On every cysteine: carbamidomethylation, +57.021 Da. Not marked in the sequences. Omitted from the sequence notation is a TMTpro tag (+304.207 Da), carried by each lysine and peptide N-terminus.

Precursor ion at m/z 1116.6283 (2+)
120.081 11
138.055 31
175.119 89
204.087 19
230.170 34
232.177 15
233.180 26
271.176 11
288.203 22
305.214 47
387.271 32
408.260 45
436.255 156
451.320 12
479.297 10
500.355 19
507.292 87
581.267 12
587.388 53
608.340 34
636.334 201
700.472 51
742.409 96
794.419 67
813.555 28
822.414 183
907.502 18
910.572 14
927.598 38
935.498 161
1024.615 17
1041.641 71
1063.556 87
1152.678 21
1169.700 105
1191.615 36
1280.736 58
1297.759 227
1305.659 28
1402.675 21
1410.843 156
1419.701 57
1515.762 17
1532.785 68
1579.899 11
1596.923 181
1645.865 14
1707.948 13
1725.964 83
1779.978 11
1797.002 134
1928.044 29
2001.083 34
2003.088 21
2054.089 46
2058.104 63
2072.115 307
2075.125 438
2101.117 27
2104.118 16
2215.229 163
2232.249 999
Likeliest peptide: MAEWIQQNNILSIVLR - 99%
Elemental formula: C94[13C]7H167N25[15N]2O27S
Calculated monoisotopic mass: 2231.2421 Da
Mass error: -0.0 ppm
Share of listed intensity explained: 73%
Cleavages seen: 15 of 15
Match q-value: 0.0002
Taxon: Rattus norvegicus
Residues the ladder does not order: none
Peak assignments: precursor 2232.249, y11 1297.759, b3 636.334, b4 822.414, y13 1596.923, b5 935.498, b1 436.255, y12 1410.843, y15 1797.002, y10 1169.700, y1 175.119, b6 1063.556, b2 507.292, y14 1725.964, y9 1041.641, b10 1532.785, a4 794.419, y11-17 1280.736, b9 1419.701, y5 587.388, y6 700.472, tag ion 305.214, a1 408.260, y8 927.598, b7 1191.615, a3 608.340, y3 387.271, y7 813.555, b8 1305.659, y2 288.203, b9-17 1402.675, y10-17 1152.678, y4 500.355, a5 907.502, y9-17 1024.615, b10-17 1515.762, y8-17 910.572, b11 1645.865, y14-18 1707.948, y13-17 1579.899, y2-17 271.176, y15-17 1779.978, a2 479.297

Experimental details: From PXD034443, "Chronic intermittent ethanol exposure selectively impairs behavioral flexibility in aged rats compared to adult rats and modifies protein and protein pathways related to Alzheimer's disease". Material from Rattus norvegicus was analysed. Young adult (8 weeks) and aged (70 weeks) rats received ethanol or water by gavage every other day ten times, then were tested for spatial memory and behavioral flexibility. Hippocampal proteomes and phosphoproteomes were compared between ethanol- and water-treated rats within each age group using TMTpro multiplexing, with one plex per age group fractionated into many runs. Sample conditions: material: hippocampus; time: aged (70 weeks old at start); tmt mix: ethanol gavage and water gavage rats; fraction: 24. Cleavage enzyme: trypsin. The mass spectrometer used for acquisition was Q Exactive HF.